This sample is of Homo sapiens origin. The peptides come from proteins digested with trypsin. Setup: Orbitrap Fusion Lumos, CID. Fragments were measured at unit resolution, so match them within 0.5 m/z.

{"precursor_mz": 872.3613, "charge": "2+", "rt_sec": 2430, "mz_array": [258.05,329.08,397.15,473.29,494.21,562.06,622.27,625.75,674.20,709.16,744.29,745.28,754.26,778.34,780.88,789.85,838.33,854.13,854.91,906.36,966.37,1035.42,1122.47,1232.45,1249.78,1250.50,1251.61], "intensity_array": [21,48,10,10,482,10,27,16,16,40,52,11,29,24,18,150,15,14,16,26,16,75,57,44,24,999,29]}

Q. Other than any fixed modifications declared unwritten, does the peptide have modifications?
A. Yes. Modification list: a TMT 6/10/11-plex tag on the N-terminus, carbamidomethylation on C3 and carbamidomethylation on C11.

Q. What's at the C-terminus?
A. Phenylalanine, written F.

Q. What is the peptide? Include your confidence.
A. [TMT6plex]-DGC[Carbamidomethyl]SEQESQPC[Carbamidomethyl]AF
How sure: 99%
Runners-up: nothing close

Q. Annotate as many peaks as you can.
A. {"y3": 397.15, "y4": 494.21, "y5": 622.27, "y6": 709.16, "b5": 778.34, "b12++": 789.85, "b6": 906.36, "b7": 1035.42, "b8": 1122.47, "b9-H2O": 1232.45, "b9": 1250.50, "b9 isotope": 1251.61}

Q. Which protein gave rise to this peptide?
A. Recombining binding protein suppressor of hairless (RBPJ, Q06330), residues 90 to 102.